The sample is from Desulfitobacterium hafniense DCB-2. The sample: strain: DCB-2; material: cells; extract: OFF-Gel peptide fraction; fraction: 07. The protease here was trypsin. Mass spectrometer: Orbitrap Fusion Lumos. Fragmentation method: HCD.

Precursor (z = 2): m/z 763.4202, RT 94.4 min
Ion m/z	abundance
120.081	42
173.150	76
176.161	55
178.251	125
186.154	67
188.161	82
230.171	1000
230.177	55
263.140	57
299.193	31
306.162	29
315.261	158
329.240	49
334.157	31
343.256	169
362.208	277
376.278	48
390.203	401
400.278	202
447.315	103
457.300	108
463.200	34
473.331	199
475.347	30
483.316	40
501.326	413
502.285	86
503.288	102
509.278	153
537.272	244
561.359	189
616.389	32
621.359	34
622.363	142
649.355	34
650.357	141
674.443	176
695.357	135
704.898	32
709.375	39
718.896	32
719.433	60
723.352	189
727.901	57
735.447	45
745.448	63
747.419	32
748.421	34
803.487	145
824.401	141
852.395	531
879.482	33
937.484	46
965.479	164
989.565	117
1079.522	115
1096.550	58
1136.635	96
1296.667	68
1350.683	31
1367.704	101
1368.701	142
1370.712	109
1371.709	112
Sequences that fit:
1) [TMT6plex]-C[Carbamidomethyl]FWEINK[TMT6plex]A: near certain
Mods: a TMT 6/10/11-plex tag on the N-terminus, carbamidomethylation on C1 and a TMT 6/10/11-plex tag on K7 | Precursor mass error: +6.1 ppm | Intensity explained: 55% | Backbone bonds with an ion: 7 of 7 | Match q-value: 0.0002 | From protein: MarR family transcriptional regulator (Dhaf_2006, B8FRC8) | Position in protein: 53-60 | Taxon: Desulfitobacterium hafniense | Precursor neutral mass: 1524.826 Da | Order not fixed by the main ion series: none
Matched peaks: 447.315 [y2], 561.359 [y3], 674.443 [y4], 803.487 [y5], 989.565 [y6], 1136.635 [y7], 390.203 [b1], 537.272 [b2], 723.352 [b3], 852.395 [b4], 965.479 [b5], 1079.522 [b6], 718.896 [b7 2+], 362.208 [a1], 509.278 [a2], 695.357 [a3], 824.401 [a4], 937.484 [a5], 463.200 [internal FWE], 120.081 [F immonium], 230.171 [cleaved tag]